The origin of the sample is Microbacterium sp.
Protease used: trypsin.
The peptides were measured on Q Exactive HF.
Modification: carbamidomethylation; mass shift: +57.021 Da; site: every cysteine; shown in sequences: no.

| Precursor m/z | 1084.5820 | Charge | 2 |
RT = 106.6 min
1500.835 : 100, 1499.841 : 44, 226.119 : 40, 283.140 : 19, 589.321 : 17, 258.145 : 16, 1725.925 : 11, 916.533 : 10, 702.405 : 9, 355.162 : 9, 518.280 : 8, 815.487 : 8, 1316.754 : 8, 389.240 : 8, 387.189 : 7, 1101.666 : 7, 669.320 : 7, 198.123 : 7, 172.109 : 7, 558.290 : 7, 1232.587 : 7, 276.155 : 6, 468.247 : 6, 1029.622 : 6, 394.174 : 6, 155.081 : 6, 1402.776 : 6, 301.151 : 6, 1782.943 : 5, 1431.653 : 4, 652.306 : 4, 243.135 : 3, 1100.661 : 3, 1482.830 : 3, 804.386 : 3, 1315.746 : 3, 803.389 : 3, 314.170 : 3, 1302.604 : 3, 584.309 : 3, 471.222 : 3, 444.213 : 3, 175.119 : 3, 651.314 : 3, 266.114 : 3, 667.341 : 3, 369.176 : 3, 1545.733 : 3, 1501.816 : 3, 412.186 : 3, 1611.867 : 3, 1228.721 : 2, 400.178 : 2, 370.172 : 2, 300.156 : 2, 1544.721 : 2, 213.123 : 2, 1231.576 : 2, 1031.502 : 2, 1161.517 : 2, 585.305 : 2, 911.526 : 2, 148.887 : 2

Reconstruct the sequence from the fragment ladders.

The precursor has m/z 1084.5820 and charge 2+, which gives a neutral mass of 2167.149 Da.

y ladder, read from the C-terminal end, beginning with water plus a proton (19.018):
y2 276.155: +257.137 = a gap that may be E + K, or R + T (this step gives no order)
y3 389.240: +113.085 = L/I
y4 518.280: +129.040 = E
y5 589.321: +71.041 = A
y6 702.405: +113.084 = L/I
y7 815.487: +113.082 = L/I
y8 916.533: +101.046 = T
y9 1029.622: +113.089 = L/I
y10 1100.661: +71.039 = A
y11 1228.721: +128.060 = Q
y12 1315.746: +87.025 = S
y13 1402.776: +87.030 = S
y14 1499.841: +97.065 = P
What remains between the final y ion and the whole peptide (MH+)? 668.32 = an open gap

Here is the b series, read from the N-terminus and starting from a proton (1.007):
b? 258.145: +257.138 = a gap that may be E + K, or R + T (this step gives no order)
b? 387.189: +129.044 = E
b? 444.213: +57.024 = G
b? 669.320: +225.107 = a gap that may be P + Q (this step gives no order)

That gives <gap 257.138>EG<gap 225.107>PSSQALTLLAEL<gap 257.137>; these steps do not settle the rest. I and L are not distinguished.

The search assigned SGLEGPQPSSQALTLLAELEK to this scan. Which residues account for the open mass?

The gap of 257.138 is SGL, calculated 257.138.
The gap of 225.107 is PQ, calculated 225.111.
The gap of 257.137 is EK, calculated 257.138.
Its calculated mass is 2167.137 Da, and the precursor gives 2167.149.

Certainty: firm, 99%
Ions assigned:
276.16 → y2
389.24 → y3
518.28 → y4
589.32 → y5
702.41 → y6
815.49 → y7
916.53 → y8
1029.62 → y9
1100.66 → y10
1228.72 → y11
1315.75 → y12
1402.78 → y13
1499.84 → y14
258.15 → b3
387.19 → b4
444.21 → b5
669.32 → b7
369.18 → b4-H2O
651.31 → b7-H2O
283.14 → int GPQ
300.16 → int GLE
314.17 → int LAE
412.19 → int EGPQ
471.22 → int PSSQA